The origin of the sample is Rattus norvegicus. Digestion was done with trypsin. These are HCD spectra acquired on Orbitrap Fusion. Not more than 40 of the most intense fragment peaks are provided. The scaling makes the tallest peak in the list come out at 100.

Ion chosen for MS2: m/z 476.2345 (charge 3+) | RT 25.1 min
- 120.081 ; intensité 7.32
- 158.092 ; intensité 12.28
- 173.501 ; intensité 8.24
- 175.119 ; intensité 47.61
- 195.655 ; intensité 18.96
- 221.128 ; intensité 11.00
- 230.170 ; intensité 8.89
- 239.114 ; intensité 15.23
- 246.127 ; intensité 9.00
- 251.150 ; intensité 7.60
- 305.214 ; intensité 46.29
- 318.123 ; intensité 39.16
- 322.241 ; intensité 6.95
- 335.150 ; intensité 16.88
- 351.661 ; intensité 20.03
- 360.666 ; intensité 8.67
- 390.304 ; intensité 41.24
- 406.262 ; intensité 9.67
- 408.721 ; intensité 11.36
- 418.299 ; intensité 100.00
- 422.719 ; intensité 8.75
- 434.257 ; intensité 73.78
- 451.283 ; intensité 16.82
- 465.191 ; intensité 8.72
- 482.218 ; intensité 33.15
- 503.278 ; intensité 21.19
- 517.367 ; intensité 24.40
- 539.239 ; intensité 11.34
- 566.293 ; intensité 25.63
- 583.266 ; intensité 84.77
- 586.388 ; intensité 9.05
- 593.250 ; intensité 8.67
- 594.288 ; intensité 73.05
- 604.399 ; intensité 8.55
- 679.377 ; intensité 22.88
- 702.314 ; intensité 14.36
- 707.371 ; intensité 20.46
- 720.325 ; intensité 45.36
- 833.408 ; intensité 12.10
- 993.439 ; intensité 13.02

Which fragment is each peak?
{"y1 +R": 175.119, "y2 +C(+57.02)": 335.150, "y3 +F": 482.218, "y4 +T": 583.266, "y5 +H": 720.325, "y5++": 360.666, "y6 +L": 833.408, "y7 +C(+57.02)": 993.439, "b1 +(+304.21)-E": 434.257, "b2 +C(+57.02)": 594.288, "b3 +L": 707.371, "b4++ +H": 422.719, "y1-NH3": 158.092, "y2-NH3": 318.123, "y3-NH3": 465.191, "y5-H2O": 702.314, "y5-H2O++": 351.661, "a1": 406.262, "a2": 566.293, "a3": 679.377, "int. HT": 239.114, "int. LH": 251.150, "immonium F": 120.081, "cleaved tag": 305.214}

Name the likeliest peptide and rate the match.
(+304.21)-EC(+57.02)LHTFC(+57.02)R - 99%

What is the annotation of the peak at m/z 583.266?
The m/z 583.266 peak is y4, meaning the last 4 residues (TFCR), charge 1+.

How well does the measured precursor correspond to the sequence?
With a calculated m/z of 476.2345, the error comes to -0.1 ppm.

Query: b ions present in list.
b1, b2, b3 and b4.